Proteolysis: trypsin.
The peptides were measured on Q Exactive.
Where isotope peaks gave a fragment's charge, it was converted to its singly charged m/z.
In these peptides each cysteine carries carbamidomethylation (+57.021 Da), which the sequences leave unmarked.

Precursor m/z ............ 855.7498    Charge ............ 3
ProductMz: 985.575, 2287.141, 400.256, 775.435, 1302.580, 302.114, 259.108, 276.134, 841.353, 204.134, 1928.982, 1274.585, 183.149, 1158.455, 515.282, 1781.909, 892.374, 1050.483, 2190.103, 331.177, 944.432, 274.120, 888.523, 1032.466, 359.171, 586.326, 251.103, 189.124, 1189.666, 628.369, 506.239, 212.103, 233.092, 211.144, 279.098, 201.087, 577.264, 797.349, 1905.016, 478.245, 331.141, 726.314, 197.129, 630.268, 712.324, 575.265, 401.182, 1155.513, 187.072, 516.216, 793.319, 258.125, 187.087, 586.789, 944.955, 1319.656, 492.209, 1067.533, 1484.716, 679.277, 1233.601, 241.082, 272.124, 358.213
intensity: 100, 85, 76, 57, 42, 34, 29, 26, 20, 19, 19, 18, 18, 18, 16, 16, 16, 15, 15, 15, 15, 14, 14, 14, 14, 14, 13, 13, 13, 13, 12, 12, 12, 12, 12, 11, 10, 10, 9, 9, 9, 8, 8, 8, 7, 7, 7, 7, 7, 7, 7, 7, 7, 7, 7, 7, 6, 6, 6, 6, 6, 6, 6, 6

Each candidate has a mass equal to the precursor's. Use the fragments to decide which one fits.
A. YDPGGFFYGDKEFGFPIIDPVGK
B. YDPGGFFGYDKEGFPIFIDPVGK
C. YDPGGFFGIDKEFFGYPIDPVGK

It is B, YDPGGFFGYDKEGFPIFIDPVGK. Count of matched b and y ions: 11 for A, 14 for B and 10 for C.

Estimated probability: 0.99
Annotated peaks:
- 183.149: internal-PI-CO
- 187.072: internal-EG
- 197.129: internal-PV
- 204.134: y2
- 211.144: internal-PI
- 212.103: internal-PGG
- 251.103: a2
- 279.098: b2
- 358.213: internal-FPI
- 359.171: internal-PGGF
- 400.256: y4
- 506.239: internal-PGGFF
- 515.282: y5
- 586.326: y11-H2O^2
- 628.369: y6
- 775.435: y7
- 841.353: b8
- 888.523: y8
- 985.575: y9
- 1189.666: y11
- 1781.909: y16
- 1928.982: y17
- 2190.103: y20
- 2287.141: y21